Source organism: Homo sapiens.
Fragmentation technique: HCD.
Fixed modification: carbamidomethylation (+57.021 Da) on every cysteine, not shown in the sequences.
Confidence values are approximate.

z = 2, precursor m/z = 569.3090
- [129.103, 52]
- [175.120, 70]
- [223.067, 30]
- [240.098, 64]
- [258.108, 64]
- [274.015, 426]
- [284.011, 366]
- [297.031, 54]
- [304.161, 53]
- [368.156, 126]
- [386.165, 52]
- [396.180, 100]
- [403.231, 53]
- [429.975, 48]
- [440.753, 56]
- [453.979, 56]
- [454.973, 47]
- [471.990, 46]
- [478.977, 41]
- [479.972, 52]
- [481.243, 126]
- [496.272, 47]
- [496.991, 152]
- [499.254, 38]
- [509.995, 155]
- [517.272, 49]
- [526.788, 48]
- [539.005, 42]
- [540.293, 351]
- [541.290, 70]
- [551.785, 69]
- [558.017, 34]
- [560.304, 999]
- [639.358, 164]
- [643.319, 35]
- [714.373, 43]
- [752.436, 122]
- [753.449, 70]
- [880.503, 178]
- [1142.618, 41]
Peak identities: precursor-H2O++ = 560.304; y4 = 540.293; y7 = 880.503; y5 = 639.358; b4-H2O = 481.243; b3-H2O = 368.156; y6 = 752.436; y1 = 175.120; b2-H2O = 240.098; b2 = 258.108; y7++ = 440.753; y3 = 403.231; y2 = 304.161; b3 = 386.165; y8-NH3++ = 496.272; b4 = 499.254
ID: EQQLVHVER (99%)
Chemical formula: C48H80N16O16 | Precursor mass error: +8.5 ppm | Bonds covered: 7 of 8 | Protein: Aspartyl aminopeptidase (DNPEP, Q9ULA0) | Residues: 161-169 | Organism: Homo sapiens | Order not fixed by the main ion series: E1-Q2